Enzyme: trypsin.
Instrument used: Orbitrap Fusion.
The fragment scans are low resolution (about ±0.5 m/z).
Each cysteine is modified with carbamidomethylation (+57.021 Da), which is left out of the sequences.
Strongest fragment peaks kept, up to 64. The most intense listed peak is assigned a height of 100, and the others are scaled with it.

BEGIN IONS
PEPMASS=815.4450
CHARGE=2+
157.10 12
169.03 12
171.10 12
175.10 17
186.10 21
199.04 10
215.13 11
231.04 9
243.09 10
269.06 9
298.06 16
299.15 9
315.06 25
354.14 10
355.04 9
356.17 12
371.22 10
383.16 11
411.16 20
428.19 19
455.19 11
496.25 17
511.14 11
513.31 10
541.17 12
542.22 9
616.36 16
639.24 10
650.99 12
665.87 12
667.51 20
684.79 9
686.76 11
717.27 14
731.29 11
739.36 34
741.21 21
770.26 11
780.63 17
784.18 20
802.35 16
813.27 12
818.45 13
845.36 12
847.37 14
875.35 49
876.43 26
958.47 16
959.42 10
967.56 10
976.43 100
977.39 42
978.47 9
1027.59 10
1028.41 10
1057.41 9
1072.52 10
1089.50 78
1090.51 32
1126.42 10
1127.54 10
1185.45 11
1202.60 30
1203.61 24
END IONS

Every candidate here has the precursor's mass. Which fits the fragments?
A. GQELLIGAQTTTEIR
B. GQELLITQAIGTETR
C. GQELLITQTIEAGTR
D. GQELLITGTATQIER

D, which is GQELLITGTATQIER. Matched b and y ion counts: 8 for A, 9 for B, 9 for C and 11 for D.

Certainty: 99%
Peak assignments:
976.43 → y9
1089.50 → y10
875.35 → y8
977.39 → y9 13C
1090.51 → y10 13C
1202.60 → y11
876.43 → y8 13C
315.06 → b3
1203.61 → y11 13C
186.10 → b2
411.16 → b4-NH3
428.19 → b4
175.10 → y1
298.06 → b3-NH3
958.47 → y9-H2O
717.27 → y6
818.45 → y7
157.10 → y1-H2O
541.17 → b5
169.03 → b2-NH3
1072.52 → y10-NH3
513.31 → a5